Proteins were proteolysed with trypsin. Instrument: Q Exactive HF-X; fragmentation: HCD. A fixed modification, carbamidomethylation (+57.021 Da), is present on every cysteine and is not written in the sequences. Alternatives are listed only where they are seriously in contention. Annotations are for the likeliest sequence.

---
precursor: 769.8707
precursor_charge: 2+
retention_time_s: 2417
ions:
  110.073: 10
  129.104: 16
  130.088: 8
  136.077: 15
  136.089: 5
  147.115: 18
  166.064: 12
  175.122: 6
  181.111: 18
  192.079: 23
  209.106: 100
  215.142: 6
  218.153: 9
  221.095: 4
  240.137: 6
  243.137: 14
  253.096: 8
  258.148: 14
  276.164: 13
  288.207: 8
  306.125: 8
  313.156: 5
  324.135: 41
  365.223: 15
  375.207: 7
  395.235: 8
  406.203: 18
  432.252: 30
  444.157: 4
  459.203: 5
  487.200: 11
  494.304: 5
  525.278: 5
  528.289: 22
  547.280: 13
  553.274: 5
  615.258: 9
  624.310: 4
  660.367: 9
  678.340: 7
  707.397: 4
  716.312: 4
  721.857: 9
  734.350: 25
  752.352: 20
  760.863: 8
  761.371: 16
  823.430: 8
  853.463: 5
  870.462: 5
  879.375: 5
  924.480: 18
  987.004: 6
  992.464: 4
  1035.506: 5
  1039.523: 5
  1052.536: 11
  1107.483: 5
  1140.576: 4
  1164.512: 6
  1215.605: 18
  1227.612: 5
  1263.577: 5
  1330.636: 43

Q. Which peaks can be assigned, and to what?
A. immonium H 110.073, y1-H2O 129.104, y1-NH3 130.088, immonium Y 136.077, y1 147.115, a2 181.111, b2 209.106, HD internal 253.096, y2-H2O 258.148, b3-H2O 306.125, b3 324.135, y4 432.252, a4 459.203, b4 487.200, y5 547.280, b5 615.258, y6 660.367, b6 716.312, y12 2+ 734.350, prec-H2O 2+ 760.863, y7 823.430, b7 879.375, y8 924.480, b8 992.464, y9-NH3 1035.506, y9 1052.536, b9 1107.483, b10 1164.512, y10 1215.605, b11 1263.577, y11 1330.636

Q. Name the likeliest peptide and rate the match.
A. AHDYQTYLDGVEK - very strong, 99%

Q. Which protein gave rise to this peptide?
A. TIGR01212 family radical SAM protein (RAK27_15315, A0AAW9K720, Carnobacterium maltaromaticum), residues 171 to 183.

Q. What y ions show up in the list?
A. y1, y4, y5, y6, y7, y8, y9, y10, y11 and y12.